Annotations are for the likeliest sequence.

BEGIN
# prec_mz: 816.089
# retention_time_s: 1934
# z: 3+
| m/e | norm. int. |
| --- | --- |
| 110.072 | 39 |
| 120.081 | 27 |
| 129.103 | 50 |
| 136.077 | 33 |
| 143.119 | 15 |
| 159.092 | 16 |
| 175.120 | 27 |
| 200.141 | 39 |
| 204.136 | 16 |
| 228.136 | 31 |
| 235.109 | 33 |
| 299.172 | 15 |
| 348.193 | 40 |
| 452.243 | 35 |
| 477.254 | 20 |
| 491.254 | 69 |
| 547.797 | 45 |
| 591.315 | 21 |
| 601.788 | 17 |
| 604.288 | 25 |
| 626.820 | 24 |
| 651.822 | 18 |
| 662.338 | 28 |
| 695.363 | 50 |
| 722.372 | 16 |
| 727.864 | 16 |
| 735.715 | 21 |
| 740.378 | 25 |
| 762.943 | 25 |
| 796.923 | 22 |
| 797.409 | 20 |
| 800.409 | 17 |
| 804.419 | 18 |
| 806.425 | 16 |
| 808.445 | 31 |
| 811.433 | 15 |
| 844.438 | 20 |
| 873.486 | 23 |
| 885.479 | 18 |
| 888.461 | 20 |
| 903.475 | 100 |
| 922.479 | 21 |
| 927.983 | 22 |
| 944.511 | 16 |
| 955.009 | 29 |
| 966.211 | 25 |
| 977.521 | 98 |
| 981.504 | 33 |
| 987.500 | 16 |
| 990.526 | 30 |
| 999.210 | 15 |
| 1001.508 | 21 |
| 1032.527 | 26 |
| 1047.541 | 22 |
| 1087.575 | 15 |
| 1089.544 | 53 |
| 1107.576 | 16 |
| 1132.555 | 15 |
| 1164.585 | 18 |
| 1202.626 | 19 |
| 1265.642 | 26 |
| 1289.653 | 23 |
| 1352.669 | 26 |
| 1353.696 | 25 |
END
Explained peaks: 204.136 = y2 +GK | 722.372 = y6 | 922.479 = y8 +SL | 1107.576 = y11 +GGA | 1164.585 = y12 +G | 1265.642 = y13 +T | 1352.669 = y14 +S | 844.438 = b8 | 981.504 = b9 +H | 491.254 = b9^2 | 547.797 = b10^2 +I | 591.315 = b11^2 +S | 129.103 = y1-H2O | 1032.527 = y10-H2O | 1089.544 = y11-H2O | 797.409 = b17-H2O^2 | 110.072 = imm(H) | 120.081 = imm(F)
Rank 1: MGVADRITHISTGGGASLEFLEGK (very likely, 90%)
Modifications: none
Elemental formula: C105H172N30O35S
Explained intensity: 31%
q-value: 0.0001
Protein: Phosphoglycerate kinase (pgk, A0A8S0WDY2)
Species: Acididesulfobacillus acetoxydans
Observed mass: 2445.245 Da
Order taken from the database: M1-T8, G14-A16, S17-L18, E19-E22, G23-K24
Probable co-eluting peptide: NLATGRPVEQGEAVGIIAAQSIGEPGTQLTMR [z=4] - 175.120 = y1 | 228.136 = b2 | 299.172 = b3 | 806.425 = y7 | 903.475 = y8 | 1202.626 = y11 | 1289.653 = y12

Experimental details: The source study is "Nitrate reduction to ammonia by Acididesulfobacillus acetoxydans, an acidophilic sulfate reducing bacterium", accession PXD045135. Sample: Acididesulfobacillus acetoxydans. Conditions of this sample: strain: DSM 29876; material: cells; medium: anoxic basal medium with glycerol and yeast extract; time: mid-exponential phase; treatment: nitrate as electron acceptor (20 mM nitrate). enzyme=trypsin. Instrument = Orbitrap Exploris 480; fragmentation = HCD.